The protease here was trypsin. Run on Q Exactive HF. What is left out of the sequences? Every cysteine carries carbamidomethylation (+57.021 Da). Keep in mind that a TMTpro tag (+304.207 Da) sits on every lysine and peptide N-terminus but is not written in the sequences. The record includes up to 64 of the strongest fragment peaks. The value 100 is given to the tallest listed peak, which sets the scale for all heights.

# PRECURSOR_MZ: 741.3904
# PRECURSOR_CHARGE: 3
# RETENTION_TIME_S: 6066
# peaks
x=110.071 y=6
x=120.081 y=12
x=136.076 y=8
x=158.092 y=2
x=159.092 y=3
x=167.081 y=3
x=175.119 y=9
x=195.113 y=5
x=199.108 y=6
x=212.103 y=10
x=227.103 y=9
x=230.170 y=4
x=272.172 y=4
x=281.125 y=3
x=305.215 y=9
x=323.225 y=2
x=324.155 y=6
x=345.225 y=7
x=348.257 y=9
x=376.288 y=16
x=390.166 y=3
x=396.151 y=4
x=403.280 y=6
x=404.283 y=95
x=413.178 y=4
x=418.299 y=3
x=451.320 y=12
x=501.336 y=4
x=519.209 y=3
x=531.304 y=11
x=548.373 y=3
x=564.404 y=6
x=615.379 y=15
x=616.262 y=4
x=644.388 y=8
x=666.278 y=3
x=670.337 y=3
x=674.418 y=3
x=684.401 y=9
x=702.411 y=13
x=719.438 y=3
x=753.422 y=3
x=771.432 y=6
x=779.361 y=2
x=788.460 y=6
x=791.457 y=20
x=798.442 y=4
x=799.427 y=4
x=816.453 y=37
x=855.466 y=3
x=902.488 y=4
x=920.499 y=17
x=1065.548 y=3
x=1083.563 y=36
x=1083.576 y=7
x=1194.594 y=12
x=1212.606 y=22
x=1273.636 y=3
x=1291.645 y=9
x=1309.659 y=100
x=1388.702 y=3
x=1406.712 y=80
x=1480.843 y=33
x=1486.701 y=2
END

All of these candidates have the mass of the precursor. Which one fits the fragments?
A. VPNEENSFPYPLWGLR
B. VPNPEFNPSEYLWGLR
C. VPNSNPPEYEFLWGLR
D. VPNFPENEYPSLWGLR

(C)
The counts of b and y ions that match are 7 for A, 7 for B, 15 for C and 7 for D.

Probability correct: 99%
Peak assignments: 120.081 is immonium F, 136.076 is immonium Y, 158.092 is y1-NH3, 159.092 is immonium W, 175.119 is y1, 195.113 is internal-PP, 199.108 is internal-PE-CO, 212.103 is internal-PN, 227.103 is internal-PE, 305.215 is intact tag, 324.155 is internal-PPE, 345.225 is y3, 376.288 is a1, 390.166 is internal-PEY, 404.283 is b1, 413.178 is internal-PNSN, 501.336 is b2, 519.209 is internal-PEYE, 531.304 is y4, 615.379 is b3, 616.262 is internal-PPEYE, 644.388 is y5, 666.278 is internal-PEYEF, 674.418 is a4, 684.401 is b4-H2O, 702.411 is b4, 779.361 is internal-PEYEFL, 788.460 is a5, 791.457 is y6, 798.442 is b5-H2O, 799.427 is b5-NH3, 816.453 is b5, 902.488 is y7-H2O, 920.499 is y7, 1065.548 is y8-H2O, 1083.563 is y8, 1194.594 is y9-H2O, 1212.606 is y9, 1291.645 is y10-H2O, 1309.659 is y10, 1388.702 is y11-H2O, 1406.712 is y11